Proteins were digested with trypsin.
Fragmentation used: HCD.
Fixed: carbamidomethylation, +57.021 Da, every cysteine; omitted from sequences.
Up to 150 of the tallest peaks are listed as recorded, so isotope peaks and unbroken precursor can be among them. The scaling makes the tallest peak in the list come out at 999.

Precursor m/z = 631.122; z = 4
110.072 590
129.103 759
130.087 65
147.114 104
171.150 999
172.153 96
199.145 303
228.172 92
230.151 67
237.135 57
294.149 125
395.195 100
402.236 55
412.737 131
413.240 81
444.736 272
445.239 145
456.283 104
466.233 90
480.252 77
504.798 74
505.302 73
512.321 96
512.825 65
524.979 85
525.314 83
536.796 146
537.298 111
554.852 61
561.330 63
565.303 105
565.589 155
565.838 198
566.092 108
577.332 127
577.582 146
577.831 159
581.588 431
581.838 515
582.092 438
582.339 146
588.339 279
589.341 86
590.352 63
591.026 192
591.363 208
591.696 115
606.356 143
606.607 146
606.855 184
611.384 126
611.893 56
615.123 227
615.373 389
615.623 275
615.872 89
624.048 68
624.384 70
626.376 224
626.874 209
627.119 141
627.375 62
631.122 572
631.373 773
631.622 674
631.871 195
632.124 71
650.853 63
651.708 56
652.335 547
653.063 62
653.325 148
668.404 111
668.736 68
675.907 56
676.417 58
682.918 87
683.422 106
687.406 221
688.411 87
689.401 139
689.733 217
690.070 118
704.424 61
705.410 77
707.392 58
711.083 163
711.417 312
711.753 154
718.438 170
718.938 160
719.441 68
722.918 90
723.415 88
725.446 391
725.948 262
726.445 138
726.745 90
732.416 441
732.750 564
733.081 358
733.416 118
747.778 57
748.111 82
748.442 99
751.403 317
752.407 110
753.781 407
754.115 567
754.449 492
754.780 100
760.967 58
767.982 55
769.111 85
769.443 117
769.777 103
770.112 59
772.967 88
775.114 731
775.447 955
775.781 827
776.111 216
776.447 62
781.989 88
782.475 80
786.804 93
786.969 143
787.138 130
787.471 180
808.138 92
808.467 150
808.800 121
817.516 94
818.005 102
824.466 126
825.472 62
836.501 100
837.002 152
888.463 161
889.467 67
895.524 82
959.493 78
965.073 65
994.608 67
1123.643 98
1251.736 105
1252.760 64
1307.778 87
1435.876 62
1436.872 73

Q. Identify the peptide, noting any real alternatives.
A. VVKELNRLGVLIDLAHVSVATM[Oxidation]K, probability 99%

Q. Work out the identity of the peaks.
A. 171.150 (a2), 775.447 (y21+++ isotope), 775.781 (y21+++ 2nd isotope), 631.373 (parent++++ isotope), 129.103 (y1-H2O), 775.114 (y21+++), 631.622 (parent++++ 2nd isotope), 110.072 (immonium H), 631.122 (parent++++), 732.750 (y20+++ isotope), 652.335 (y6), 581.838 (y21++++ isotope), 732.416 (y20+++), 582.092 (y21++++ 2nd isotope), 581.588 (y21++++), 725.446 (b13++), 615.373 (parent-CH4SO++++ isotope), 733.081 (y20+++ 2nd isotope), 751.403 (y7), 199.145 (b2), 588.339 (y6-CH4SO), 615.623 (parent-CH4SO++++ 2nd isotope), 444.736 (y8++), 725.948 (b13++ isotope), 615.123 (parent-CH4SO++++), 687.406 (y7-CH4SO), 689.733 (y19+++ isotope), 776.111 (y21+++ 3rd isotope), 591.363 (b16+++ isotope), 631.871 (parent++++ 3rd isotope), 591.026 (b16+++), 606.855 (y22++++ 2nd isotope), 888.463 (y8), 808.467 (y22+++ isotope), 536.796 (y10++), 606.607 (y22++++ isotope), 582.339 (y21++++ 3rd isotope), 445.239 (y8++ isotope), 606.356 (y22++++), 689.401 (y19+++), 726.445 (b13++ 2nd isotope), 412.737 (y8-CH4SO++), 824.466 (y8-CH4SO), 611.384 (b11++), 294.149 (y2), 808.800 (y22+++ 2nd isotope), 733.416 (y20+++ 3rd isotope), 690.070 (y19+++ 2nd isotope), 591.696 (b16+++ 2nd isotope), 537.298 (y10++ isotope), 752.407 (y7 isotope), 565.303 (y5), 456.283 (b4), 147.114 (y1), 395.195 (y3), 172.153 (a2 isotope), 817.516 (b15++), 808.138 (y22+++), 228.172 (internal VK), 466.233 (y4), 615.872 (parent-CH4SO++++ 3rd isotope), 781.989 (b14++), 688.411 (y7-CH4SO isotope), 589.341 (y6-CH4SO isotope), 413.240 (internal IDLA), 959.493 (y9), 480.252 (y9++), 504.798 (y10-CH4SO++), 505.302 (y10-CH4SO++ isotope), 624.384 (b17+++ isotope), 624.048 (b17+++), 230.151 (y2-CH4SO), 889.467 (y8 isotope), 130.087 (y1-NH3), 650.853 (y12++), 825.472 (y8-CH4SO isotope), 653.063 (b18+++), 554.852 (b10++), 707.392 (y13++), 237.135 (internal HV), 651.708 (y18+++), 402.236 (y4-CH4SO)